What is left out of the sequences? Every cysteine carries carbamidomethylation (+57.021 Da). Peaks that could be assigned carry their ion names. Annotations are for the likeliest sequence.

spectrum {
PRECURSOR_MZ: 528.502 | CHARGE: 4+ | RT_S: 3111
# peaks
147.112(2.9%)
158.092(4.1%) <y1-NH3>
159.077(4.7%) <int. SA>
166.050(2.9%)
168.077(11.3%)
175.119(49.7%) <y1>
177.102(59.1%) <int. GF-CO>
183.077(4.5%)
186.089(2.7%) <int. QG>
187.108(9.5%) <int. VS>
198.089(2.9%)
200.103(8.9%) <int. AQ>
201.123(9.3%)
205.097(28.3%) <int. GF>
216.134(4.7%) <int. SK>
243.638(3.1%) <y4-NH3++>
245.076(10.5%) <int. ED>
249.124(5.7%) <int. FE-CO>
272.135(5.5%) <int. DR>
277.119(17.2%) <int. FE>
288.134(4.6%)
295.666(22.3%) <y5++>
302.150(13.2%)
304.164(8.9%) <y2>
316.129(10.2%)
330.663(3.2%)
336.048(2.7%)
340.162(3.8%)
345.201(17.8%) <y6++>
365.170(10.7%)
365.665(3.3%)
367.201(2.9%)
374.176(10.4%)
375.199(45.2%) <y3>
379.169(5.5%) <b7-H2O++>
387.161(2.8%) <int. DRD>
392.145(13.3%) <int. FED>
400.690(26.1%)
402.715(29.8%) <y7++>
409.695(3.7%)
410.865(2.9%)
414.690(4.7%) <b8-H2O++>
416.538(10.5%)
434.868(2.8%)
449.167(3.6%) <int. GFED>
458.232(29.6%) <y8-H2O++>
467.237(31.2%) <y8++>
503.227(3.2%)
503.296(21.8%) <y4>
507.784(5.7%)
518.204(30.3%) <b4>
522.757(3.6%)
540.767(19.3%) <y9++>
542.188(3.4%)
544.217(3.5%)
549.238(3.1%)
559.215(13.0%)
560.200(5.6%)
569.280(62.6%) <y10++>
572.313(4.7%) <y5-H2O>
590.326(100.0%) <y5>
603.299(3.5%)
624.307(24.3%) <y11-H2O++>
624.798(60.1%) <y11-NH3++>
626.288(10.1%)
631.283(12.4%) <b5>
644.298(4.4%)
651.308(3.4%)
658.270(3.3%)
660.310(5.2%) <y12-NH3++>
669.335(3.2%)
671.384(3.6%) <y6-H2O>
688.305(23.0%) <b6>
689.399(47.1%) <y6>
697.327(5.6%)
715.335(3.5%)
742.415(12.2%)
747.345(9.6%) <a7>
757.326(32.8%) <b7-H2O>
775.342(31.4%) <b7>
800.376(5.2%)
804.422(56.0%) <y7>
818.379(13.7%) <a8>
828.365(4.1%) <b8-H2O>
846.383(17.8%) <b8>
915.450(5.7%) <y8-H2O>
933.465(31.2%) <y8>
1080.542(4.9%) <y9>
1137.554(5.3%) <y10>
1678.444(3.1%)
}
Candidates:
1) MDRDLGSAQGFEDVSKAER (confidence 99%)
Formula: C86H139N27O33S
Theoretical neutral mass: 2109.9749 Da
Explained intensity: 81%
Order not fixed by the main ion series: M1-D4

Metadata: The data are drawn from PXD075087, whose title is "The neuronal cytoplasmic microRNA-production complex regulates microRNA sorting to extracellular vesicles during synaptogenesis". Organism of origin: Rattus norvegicus. Proteomics of TRBP immunoprecipitates from rat primary neurons at 7 days in vitro, to find TRBP-interacting RNA-binding proteins. The study links TRBP to microRNA sorting into extracellular vesicles. Only TRBP immunoprecipitation runs are shown here. The sample: material: primary embryonic neurons; time: 7 days in vitro; treatment: TRBP antibody immunoprecipitation. For digestion, trypsin was used. The mass spectrometer used for acquisition was Q Exactive Plus.